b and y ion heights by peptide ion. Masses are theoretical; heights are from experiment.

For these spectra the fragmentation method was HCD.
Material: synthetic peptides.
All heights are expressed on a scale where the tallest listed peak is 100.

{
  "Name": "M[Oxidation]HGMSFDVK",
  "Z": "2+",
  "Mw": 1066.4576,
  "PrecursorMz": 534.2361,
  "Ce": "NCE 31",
  "peaks": [[147.11, 43, "y1"], [246.18, 100, "y2"], [285.10, 39, "b2"], [342.12, 12, "b3"], [361.21, 6, "y3"], [411.65, 3, "b7(2+)"], [460.72, 17, "y8(2+)"], [473.16, 8, "b4"], [508.28, 3, "y4"], [560.20, 5, "b5"], [595.31, 9, "y5"], [707.26, 4, "b6"], [726.35, 9, "y6"], [783.37, 65, "y7"], [822.29, 47, "b7"], [920.43, 12, "y8"]]
}

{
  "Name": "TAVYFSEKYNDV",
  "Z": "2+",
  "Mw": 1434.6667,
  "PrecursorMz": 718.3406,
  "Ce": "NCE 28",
  "peaks": [[118.09, 3, "y1"], [173.09, 100, "b2"], [233.11, 12, "y2"], [272.16, 77, "b3"], [347.16, 3, "y3"], [435.22, 10, "b4"], [510.22, 4, "y4"], [582.29, 3, "b5"], [582.76, 3, "y9(2+)"], [638.31, 19, "y5"], [767.36, 12, "y6"], [854.39, 55, "y7"], [1001.46, 75, "y8"], [1089.53, 8, "b9"], [1164.52, 72, "y9"], [1203.57, 6, "b10"], [1263.59, 15, "y10"], [1318.59, 6, "b11"]]
}

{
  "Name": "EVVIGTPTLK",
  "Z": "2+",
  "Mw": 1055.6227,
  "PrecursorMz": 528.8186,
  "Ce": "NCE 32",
  "peaks": [[147.11, 2, "y1"], [229.12, 53, "b2"], [260.20, 5, "y2"], [328.19, 17, "b3"], [361.24, 2, "y3"], [365.23, 4, "y7(2+)"], [414.76, 1, "y8(2+)"], [458.30, 37, "y4"], [559.34, 8, "y5"], [616.37, 100, "y6"], [729.45, 61, "y7"], [828.52, 40, "y8"]]
}

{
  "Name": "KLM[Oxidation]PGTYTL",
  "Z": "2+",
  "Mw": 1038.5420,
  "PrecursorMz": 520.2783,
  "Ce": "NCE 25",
  "peaks": [[132.10, 45, "y1"], [233.15, 61, "y2"], [242.19, 2, "b2"], [322.68, 1, "b6(2+)"], [389.22, 49, "b3"], [396.21, 6, "y3"], [404.21, 2, "b7(2+)"], [454.73, 41, "b8(2+)"], [543.30, 3, "b5"], [644.34, 28, "b6"], [651.33, 52, "y6"], [798.37, 2, "y7"], [807.41, 100, "b7"], [908.45, 77, "b8"]]
}

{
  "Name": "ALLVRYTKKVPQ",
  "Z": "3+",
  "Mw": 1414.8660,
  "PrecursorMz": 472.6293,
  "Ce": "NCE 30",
  "peaks": [[147.08, 8, "y1"], [185.13, 17, "b2"], [244.13, 67, "y2"], [298.21, 1, "b3"], [343.20, 4, "y3"], [471.29, 2, "y4"], [473.30, 4, "b8(2+)"], [510.30, 3, "y8(2+)"], [537.35, 2, "b9(2+)"], [559.84, 26, "y9(2+)"], [586.88, 5, "b10(2+)"], [616.38, 100, "y10(2+)"], [635.41, 2, "b11(2+)"], [672.92, 14, "y11(2+)"]]
}